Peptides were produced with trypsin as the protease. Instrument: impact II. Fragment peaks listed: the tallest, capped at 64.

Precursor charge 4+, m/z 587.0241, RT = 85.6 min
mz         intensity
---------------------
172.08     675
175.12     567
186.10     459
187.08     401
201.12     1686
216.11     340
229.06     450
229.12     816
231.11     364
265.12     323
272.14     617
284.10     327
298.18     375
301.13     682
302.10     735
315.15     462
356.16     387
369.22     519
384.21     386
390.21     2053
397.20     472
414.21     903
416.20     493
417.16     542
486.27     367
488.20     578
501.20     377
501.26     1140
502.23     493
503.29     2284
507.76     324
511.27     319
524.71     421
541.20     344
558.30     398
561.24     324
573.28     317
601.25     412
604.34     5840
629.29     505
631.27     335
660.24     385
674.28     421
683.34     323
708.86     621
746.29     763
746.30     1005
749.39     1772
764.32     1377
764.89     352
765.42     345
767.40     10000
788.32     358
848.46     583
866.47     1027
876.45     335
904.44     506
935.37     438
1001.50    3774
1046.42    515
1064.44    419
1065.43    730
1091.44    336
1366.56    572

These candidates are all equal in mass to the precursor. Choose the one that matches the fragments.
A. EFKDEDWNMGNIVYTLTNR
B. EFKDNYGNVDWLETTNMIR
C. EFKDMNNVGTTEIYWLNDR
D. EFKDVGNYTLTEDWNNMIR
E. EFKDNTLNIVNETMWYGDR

The answer is A, EFKDEDWNMGNIVYTLTNR.

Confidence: 99%
Peak identities: y1+ (175.12) | int. YT (265.12) | y2-NH3+ (272.14) | int. WN (301.13) | y6++ (384.21) | y3+ (390.21) | int. MGNI (416.20) | int. NMGN (417.16) | y4-NH3+ (486.27) | int. KDED (488.20) | b4-H2O+ (502.23) | y4+ (503.29) | y5+ (604.34) | b5-H2O+ (631.27) | b6-H2O+ (746.30) | y6-H2O+ (749.39) | b6+ (764.32) | y6+ (767.40) | y7-H2O+ (848.46) | y7+ (866.47) | y15-H2O++ (904.44) | b8-H2O+ (1046.42) | b8+ (1064.44) | b11+ (1366.56)